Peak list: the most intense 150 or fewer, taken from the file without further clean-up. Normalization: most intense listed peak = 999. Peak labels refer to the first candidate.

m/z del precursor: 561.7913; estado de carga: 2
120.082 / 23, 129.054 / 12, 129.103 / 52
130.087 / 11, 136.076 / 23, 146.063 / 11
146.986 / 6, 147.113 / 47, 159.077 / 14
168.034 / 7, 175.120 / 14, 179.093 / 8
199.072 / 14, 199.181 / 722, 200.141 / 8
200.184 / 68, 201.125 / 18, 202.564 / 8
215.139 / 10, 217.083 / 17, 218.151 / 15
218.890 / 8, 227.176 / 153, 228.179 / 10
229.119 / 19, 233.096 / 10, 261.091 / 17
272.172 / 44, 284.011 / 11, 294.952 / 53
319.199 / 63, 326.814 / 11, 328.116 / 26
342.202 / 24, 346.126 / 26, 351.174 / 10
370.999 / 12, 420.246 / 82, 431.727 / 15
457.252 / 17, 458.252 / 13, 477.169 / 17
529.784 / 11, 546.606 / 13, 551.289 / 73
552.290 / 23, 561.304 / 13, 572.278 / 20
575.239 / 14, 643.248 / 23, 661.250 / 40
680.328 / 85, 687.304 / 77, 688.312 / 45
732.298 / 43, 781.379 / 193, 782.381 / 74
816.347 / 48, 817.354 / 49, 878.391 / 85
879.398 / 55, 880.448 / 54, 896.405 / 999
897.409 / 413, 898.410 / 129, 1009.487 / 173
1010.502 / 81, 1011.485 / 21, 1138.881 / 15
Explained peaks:
y8	896.405
a2	199.181
y8+i	897.409
y7	781.379
y9	1009.487
b2	227.176
y8+2i	898.410
y8-H2O	878.391
y6	680.328
y4	420.246
y7+i	782.381
y5	551.289
a2+i	200.184
y3	319.199
y8-H2O+i	879.398
y1-H2O	129.103
y1	147.113
internal DTE-H2O	328.116
internal DTE	346.126
b3	342.202
y5+i	552.290
internal ID	229.119
y2-NH3	201.125
internal DTEM	477.169
internal EM	261.091
internal DT	217.083
y2	218.151
internal DT-H2O	199.072
y1-NH3	130.087
b2+i	228.179
internal MT	233.096
y2-H2O	200.141
Peptide candidates: {"LIDTEMTTAK": "99%"}
Mods: none | Chemical formula: C47H83N11O18S | Monoisotopic mass: 1121.5638 Da | Protein's organism: Homo sapiens | Observed mass: 1121.568 Da | Order not shown by the fragments: none

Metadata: The sample comes from Homo sapiens. Cleavage enzyme: trypsin. These are HCD spectra.